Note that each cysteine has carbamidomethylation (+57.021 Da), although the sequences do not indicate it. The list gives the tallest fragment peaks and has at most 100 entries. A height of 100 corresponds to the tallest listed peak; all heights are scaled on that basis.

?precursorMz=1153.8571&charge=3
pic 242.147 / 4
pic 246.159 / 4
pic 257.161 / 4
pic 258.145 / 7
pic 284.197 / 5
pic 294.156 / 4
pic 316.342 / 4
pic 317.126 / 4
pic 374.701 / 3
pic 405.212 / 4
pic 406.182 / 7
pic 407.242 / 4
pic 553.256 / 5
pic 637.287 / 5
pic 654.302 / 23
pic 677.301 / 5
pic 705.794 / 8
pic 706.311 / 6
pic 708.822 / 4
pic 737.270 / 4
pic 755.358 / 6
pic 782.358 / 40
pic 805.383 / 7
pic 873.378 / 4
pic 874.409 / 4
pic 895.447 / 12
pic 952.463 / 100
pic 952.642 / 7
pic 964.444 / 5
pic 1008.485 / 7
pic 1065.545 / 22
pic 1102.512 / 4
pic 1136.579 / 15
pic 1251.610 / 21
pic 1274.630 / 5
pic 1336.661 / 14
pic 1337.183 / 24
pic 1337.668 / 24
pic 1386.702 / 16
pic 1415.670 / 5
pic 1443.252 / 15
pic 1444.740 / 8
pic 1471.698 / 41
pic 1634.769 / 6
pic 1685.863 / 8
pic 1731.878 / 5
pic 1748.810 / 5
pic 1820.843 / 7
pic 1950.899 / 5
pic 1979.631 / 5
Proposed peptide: VSAMCGMTSSDLLGVMANYGYDAIGIQTFCAR, probability 99%
Modifications: only the fixed ones
Formula: C146H231N39O48S5
Error: +1.7 ppm
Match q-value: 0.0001
Precursor neutral mass: 3458.549 Da
Order taken from the database: V1-A3, M4-M7, T8-V15, M16-A17, G20-Y21, A31-R32
Labelled peaks: y2 = 246.159 | y3 = 406.182 | y4 = 553.256 | y5 = 654.302 | y6 = 782.358 | y7 = 895.447 | y8 = 952.463 | y9 = 1065.545 | y10 = 1136.579 | y11 = 1251.610 | y13 = 1471.698 | y14 = 1634.769 | y15 = 1748.810 | y17 = 1950.899 | b3 = 258.145 | b7 = 737.270 | y5-NH3 = 637.287 | internal-IQ = 242.147 | internal-LLG = 284.197 | internal-MAN = 317.126

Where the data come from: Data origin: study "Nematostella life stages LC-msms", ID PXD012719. Sample source (organism): Nematostella vectensis. The proteins underwent trypsin digestion. Measured on Q Exactive (HCD).